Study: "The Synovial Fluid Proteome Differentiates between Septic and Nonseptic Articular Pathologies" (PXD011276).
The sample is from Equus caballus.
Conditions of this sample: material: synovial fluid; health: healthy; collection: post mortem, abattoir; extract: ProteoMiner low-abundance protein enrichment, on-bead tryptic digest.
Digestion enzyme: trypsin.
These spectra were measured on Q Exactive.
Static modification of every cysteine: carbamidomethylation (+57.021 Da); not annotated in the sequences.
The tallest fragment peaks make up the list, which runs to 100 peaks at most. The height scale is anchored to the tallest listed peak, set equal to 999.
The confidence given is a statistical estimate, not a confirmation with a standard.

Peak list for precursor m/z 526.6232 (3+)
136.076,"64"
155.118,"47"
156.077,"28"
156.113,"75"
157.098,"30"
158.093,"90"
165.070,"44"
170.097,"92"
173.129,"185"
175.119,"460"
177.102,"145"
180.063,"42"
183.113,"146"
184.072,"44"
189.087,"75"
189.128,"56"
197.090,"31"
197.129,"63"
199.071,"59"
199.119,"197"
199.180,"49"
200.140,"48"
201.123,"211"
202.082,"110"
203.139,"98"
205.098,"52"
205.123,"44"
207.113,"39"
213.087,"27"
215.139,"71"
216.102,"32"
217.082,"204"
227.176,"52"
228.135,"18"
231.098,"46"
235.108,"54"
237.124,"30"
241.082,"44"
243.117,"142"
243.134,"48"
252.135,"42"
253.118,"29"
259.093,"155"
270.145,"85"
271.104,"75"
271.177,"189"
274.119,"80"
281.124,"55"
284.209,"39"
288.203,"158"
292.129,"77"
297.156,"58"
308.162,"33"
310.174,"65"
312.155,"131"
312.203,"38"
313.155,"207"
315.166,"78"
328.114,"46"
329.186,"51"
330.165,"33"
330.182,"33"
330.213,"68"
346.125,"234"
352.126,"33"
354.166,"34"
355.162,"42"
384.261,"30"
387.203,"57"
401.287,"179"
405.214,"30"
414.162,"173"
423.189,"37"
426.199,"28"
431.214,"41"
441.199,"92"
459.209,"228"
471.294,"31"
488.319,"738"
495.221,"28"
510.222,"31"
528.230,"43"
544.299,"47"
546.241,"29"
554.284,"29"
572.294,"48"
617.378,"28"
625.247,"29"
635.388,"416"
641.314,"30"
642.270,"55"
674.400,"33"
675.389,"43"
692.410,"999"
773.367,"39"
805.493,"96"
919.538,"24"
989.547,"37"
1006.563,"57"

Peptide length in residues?
Residues: 14.

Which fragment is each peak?
y1 at 175.119 | y2 at 288.203 | y3 at 401.287 | y4 at 488.319 | y5 at 635.388 | y6 at 692.410 | y7 at 805.493 | y8 at 919.538 | y9 at 1006.563 | b2 at 201.123 | b3 at 330.165 | b4 at 459.209 | b5 at 572.294 | b7 at 773.367 | y1-NH3 at 158.093 | y2-NH3 at 271.177 | y3-NH3 at 384.261 | y4-NH3 at 471.294 | y5-H2O at 617.378 | y6-H2O at 674.400 | y6-NH3 at 675.389 | y9-NH3 at 989.547 | b2-H2O at 183.113 | b3-H2O at 312.155 | b4-H2O at 441.199 | b5-H2O at 554.284 | b6-H2O at 641.314 | a2 at 173.129 | a4 at 431.214 | a5 at 544.299 | int(GF-CO) at 177.102 | int(SN-H2O) at 184.072 | int(SE-CO) at 189.087 | int(SE-H2O) at 199.071 | int(LL-CO) at 199.180 | int(NL-CO) at 200.140 | int(SN) at 202.082 | int(GF) at 205.098 | int(FS-CO) at 207.113 | int(EI-CO) at 215.139 | int(SE) at 217.082 | int(LL) at 227.176 | int(NL) at 228.135 | int(EE-CO) at 231.098 | int(FS) at 235.108 | int(EE-H2O) at 241.082 | int(EI) at 243.134 | int(EE) at 259.093 | int(GFS-H2O) at 274.119 | int(GFS) at 292.129 | int(ISN-H2O) at 297.156 | int(ISN) at 315.166 | int(SEE-H2O) at 328.114 | int(SEE) at 346.125 | int(LGFS) at 405.214

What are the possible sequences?
LSEEISNLGFSLLR
Match probability: 0.99

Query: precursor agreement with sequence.
The calculated m/z equals 526.6226; accordingly, the error equals +1.1 ppm.

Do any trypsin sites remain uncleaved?
No, none.

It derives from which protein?
Serpin family A member 10 (SERPINA10, A0A5F5Q4D2), residues 107 to 120.

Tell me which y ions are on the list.
y1, y2, y3, y4, y5, y6, y7, y8 and y9.